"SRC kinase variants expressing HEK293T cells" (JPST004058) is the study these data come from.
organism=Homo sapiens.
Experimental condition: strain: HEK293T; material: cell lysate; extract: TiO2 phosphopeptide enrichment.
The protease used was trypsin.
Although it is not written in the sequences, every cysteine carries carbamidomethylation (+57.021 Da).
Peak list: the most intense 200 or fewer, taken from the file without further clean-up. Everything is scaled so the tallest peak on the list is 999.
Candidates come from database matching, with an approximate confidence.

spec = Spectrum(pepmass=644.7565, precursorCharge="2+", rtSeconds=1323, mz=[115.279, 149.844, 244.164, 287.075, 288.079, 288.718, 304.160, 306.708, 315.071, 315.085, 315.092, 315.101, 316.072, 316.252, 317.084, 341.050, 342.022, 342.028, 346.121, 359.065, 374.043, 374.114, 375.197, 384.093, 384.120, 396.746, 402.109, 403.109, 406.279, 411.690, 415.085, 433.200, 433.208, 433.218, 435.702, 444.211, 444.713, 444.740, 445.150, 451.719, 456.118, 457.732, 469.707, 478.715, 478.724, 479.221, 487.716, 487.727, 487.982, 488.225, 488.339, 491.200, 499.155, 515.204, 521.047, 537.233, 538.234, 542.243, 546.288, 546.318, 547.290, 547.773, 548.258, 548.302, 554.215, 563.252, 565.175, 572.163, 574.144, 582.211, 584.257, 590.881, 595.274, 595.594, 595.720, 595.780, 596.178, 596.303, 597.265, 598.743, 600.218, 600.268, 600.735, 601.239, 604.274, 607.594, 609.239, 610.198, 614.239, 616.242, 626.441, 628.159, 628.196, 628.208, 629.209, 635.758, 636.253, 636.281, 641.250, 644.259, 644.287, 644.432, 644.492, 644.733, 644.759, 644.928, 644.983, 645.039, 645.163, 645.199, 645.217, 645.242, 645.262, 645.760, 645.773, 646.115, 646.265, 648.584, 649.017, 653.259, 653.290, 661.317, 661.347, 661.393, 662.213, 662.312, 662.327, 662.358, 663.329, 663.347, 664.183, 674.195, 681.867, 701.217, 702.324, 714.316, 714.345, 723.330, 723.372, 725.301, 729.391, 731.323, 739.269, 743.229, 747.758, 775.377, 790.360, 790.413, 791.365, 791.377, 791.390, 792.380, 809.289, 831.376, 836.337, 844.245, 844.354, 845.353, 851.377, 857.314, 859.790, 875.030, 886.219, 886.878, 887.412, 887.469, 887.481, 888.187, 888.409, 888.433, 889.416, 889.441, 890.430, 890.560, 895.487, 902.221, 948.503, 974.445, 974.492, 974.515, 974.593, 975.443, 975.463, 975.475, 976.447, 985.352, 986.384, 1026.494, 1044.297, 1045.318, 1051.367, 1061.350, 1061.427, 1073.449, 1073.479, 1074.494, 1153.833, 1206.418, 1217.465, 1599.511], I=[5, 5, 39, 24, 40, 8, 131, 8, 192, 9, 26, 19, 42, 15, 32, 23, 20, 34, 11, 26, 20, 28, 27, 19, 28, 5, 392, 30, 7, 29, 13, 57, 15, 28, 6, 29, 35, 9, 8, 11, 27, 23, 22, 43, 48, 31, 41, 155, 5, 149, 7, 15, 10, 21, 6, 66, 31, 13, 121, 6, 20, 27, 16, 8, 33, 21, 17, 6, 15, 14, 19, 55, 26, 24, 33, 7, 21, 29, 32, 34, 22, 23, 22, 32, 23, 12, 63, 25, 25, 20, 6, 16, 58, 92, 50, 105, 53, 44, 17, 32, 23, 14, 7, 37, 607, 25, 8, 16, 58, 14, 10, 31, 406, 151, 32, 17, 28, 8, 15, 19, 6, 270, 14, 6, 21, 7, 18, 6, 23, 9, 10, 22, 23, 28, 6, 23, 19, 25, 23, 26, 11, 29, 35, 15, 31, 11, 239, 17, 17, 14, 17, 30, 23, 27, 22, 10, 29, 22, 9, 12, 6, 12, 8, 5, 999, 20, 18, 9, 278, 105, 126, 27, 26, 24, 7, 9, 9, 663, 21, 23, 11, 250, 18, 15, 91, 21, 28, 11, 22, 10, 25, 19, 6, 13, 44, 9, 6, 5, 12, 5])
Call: AY[Phospho]SPEDLEER, 99%
PTMs: phosphorylation on Y2
Chemical formula: C51H78N13O24P
Theoretical neutral mass: 1287.5020 Da
Cleavages seen: 8 of 9
Precursor neutral mass: 1287.498 Da
Order taken from the database: E9-R10
Fragment assignments:
| m/z | ion |
|---|---|
| 304.160 | y2 |
| 433.200 | y3 |
| 546.288 | y4 |
| 661.317 | y5 |
| 790.360 | y6 |
| 887.412 | y7 |
| 444.211 | y7(2+) |
| 974.445 | y8 |
| 487.727 | y8(2+) |
| 1217.465 | y9 |
| 609.239 | y9(2+) |
| 315.071 | b2 |
| 402.109 | b3 |
| 499.155 | b4 |
| 628.196 | b5 |
| 743.229 | b6 |
| 985.352 | b8 |
| 435.702 | y7-NH3(2+) |
| 478.724 | y8-H2O(2+) |
| 600.735 | y9-NH3(2+) |
| 384.093 | b3-H2O |
| 610.198 | b5-H2O |
| 287.075 | a2 |
| 374.114 | a3 |
| 635.758 | precursor-H2O(2+) |
| 644.759 | precursor(2+) |
| 584.257 | internal PEDLE |
| 403.109 | b3 13C |
| 479.221 | y8-H2O(2+) 13C |
| 488.225 | y8(2+) 13C |
| 547.290 | y4 13C |
| 791.365 | y6 13C |